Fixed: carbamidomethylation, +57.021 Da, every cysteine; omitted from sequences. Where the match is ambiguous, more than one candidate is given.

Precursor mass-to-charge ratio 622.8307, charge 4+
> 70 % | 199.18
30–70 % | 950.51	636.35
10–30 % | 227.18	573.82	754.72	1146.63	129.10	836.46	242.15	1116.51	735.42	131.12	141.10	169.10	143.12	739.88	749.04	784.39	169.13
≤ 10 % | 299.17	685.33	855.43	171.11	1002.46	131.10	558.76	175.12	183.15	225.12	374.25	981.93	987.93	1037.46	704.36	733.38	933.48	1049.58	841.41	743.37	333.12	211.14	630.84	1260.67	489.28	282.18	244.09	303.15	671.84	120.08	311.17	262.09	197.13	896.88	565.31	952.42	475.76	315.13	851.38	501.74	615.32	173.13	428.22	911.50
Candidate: LIGDAAKNQVAM[Oxidation]NPVNTVFDAKR
Est. probability: 99%
Formula: C107H178N32O34S | Theoretical neutral mass: 2487.2904 Da | Cleavages seen: 14 of 22 | Observed mass: 2487.294 Da | Stretches of unproven order: G3-Q9, A21-K22
Interpreted peaks: [(175.12, "y1 +R"), (374.25, "y3 +AK"), (489.28, "y4 +D"), (636.35, "y5 +F"), (735.42, "y6 +V"), (836.46, "y7 +T"), (950.51, "y8 +N"), (475.76, "y8^2"), (1049.58, "y9 +V"), (1146.63, "y10 +P"), (573.82, "y10^2"), (1260.67, "y11 +N"), (630.84, "y11^2"), (704.36, "y12^2 +M[Oxidation]"), (739.88, "y13^2 +A"), (754.72, "y21^3"), (227.18, "b2 +LI"), (911.50, "b9"), (671.84, "b13^2"), (933.48, "y8-NH3"), (565.31, "y10-NH3^2"), (199.18, "a2"), (143.12, "IG-CO internal"), (169.13, "PV-CO internal"), (171.11, "IG internal"), (197.13, "PV internal"), (244.09, "GDA internal"), (262.09, "M[Oxidation]N internal"), (299.17, "QVA internal"), (311.17, "NPV internal"), (315.13, "GDAA internal"), (333.12, "AM[Oxidation]N internal"), (120.08, "imm. F")]

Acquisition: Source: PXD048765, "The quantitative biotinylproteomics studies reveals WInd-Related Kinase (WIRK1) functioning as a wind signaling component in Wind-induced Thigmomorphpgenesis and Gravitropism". Sample: Arabidopsis thaliana. Experimental condition: material: aerial parts; treatment: wind 4 m/s for 5 min; genotype: MKK1-TurboID transgenic. The peptides were measured on Orbitrap Fusion Lumos.